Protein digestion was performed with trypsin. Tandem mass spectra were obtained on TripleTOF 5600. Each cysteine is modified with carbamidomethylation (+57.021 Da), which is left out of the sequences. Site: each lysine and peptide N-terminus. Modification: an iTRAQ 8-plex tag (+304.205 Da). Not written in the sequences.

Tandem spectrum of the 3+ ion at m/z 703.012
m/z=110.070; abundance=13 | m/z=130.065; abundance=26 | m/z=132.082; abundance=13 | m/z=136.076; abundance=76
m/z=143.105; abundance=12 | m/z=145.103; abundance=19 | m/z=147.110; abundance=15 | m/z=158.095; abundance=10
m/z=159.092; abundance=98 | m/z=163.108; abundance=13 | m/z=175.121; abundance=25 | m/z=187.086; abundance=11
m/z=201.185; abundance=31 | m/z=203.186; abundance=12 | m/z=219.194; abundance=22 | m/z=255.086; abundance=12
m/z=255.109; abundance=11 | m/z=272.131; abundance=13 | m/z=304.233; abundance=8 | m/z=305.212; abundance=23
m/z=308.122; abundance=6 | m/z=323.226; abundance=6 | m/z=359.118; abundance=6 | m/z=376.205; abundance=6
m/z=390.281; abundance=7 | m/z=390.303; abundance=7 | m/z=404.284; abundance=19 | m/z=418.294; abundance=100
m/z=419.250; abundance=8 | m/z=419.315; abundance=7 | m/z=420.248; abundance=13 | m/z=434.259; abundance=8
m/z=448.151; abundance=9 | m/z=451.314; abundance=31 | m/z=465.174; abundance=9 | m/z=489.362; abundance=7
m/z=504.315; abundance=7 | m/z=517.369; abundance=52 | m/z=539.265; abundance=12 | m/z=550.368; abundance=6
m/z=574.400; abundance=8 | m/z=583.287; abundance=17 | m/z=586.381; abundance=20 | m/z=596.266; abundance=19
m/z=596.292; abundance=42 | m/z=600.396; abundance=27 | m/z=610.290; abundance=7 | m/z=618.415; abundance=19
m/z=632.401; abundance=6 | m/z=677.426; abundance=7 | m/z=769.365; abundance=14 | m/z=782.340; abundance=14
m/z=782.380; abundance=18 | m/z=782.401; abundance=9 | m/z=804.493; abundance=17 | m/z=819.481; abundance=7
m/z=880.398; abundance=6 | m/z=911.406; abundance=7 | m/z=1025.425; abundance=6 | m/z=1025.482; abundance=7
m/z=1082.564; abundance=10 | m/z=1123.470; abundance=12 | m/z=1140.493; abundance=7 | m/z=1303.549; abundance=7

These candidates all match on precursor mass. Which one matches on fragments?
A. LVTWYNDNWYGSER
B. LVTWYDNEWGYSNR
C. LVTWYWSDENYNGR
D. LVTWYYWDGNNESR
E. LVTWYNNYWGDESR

Select B (LVTWYDNEWGYSNR). b and y ion matches: 8 for A, 11 for B, 7 for C, 7 for D and 7 for E.

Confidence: 0.99
Fragment assignments:
mz,ion
136.076,Imm-Y
158.095,y1-NH3
159.092,Imm-W
175.121,y1
272.131,y2-NH3
305.212,intact tag
390.303,a1
418.294,b1
489.362,a2
517.369,b2
539.265,y4
596.292,y5
600.396,b3-H2O
618.415,b3
804.493,b4
911.406,y7
1025.425,y8
1082.564,b6
1123.470,y9-NH3
1140.493,y9
1303.549,y10